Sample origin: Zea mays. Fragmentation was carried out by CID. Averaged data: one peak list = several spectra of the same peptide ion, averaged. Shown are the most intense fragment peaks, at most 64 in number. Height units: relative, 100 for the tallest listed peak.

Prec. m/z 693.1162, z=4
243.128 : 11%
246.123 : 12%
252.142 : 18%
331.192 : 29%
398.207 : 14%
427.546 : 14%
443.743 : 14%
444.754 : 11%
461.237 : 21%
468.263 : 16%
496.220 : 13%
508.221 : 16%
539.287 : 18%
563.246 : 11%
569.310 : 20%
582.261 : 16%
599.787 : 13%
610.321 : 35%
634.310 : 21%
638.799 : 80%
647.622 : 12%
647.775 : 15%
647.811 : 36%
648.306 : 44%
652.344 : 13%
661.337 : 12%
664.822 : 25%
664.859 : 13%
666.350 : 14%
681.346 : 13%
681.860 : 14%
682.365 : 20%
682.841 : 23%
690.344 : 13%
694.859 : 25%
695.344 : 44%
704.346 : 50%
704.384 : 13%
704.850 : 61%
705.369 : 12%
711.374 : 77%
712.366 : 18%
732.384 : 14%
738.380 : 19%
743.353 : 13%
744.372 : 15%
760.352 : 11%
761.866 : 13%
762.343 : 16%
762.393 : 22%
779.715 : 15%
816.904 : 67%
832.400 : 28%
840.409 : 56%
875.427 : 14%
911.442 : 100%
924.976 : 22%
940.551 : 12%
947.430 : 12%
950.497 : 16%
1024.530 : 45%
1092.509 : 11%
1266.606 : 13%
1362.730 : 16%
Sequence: IPDAIHHHGGSATLPQILAETAAHPSK
Confidence: 90%
Molecular formula: C122H193N37O37 | Theoretical neutral mass: 2768.4358 Da | Cleavages seen: 11 of 26 | Order not shown by the fragments: I1-H8, G9-T13, P15-Q16, A23-H24, P25-K27
Annotated peaks: {"y3": 331.19, "b8++": 461.24, "y5": 539.29, "y11++": 569.31, "y6": 610.32, "b13-H2O++": 638.80, "b13++": 647.81, "b13++ iso1": 648.31, "y13++": 681.86, "y13++ iso1": 682.37, "b14-H2O++": 695.34, "b14++": 704.35, "b14++ iso1": 704.85, "y7": 711.37, "y7 iso1": 712.37, "b22+++": 744.37, "b16++": 816.90, "y8": 840.41, "y9": 911.44, "y19++": 924.98, "y10": 1024.53, "y13": 1362.73}